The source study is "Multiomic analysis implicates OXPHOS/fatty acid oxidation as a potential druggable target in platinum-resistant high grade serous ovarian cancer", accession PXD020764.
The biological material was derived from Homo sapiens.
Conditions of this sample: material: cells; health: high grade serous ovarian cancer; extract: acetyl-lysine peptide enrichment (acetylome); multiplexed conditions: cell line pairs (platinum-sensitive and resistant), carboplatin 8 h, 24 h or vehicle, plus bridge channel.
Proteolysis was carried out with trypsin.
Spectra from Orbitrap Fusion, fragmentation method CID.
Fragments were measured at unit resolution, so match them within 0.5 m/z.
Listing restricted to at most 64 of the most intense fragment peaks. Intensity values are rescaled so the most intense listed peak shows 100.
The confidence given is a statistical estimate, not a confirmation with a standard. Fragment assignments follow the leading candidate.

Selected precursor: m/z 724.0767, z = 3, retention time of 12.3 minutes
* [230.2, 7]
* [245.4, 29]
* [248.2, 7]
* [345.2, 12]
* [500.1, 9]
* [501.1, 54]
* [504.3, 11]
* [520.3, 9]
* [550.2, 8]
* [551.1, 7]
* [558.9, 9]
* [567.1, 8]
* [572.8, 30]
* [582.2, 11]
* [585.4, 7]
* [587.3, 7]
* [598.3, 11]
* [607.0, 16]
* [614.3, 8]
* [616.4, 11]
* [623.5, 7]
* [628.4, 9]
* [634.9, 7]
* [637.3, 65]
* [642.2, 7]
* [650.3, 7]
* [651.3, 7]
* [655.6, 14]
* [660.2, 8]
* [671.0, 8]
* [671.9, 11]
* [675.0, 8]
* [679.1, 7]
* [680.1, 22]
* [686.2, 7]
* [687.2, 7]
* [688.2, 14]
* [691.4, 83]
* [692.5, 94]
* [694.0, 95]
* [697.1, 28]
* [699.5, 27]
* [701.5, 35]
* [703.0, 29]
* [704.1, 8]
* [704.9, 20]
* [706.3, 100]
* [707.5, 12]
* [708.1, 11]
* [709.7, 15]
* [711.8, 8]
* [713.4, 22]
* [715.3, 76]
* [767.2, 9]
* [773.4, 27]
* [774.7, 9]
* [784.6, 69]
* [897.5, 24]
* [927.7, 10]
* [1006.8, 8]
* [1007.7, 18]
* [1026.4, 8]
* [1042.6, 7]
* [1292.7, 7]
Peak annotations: b8++ at 694.0 | y7 at 784.6 | b7++ at 637.3 | b6++ at 572.8 | b3 at 773.4 | y12++ at 699.5 | y8 at 897.5 | b5 at 1007.7 | y2 at 345.2 | b5++ at 504.3 | a2 at 616.4 | y10++ at 582.2 | b7-H2O++ at 628.4 | b1 at 587.3
Hits:
#1 (tmt)-K(tmt)GEPHHELPPGSTK(ac)R, 0.99
Elemental formula: C90[13C]8H158N26[15N]2O27
Monoisotopic mass: 2169.2060 Da
Precursor mass error: +1.0 ppm
Backbone bonds with an ion: 7 of 14
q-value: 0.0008
Source protein: Cellular tumor antigen p53 (TP53, P04637)
Residues: 292-306
Species: Homo sapiens
Residues the ladder does not order: G2-E3, P4-H5, P9-T13, K14-R15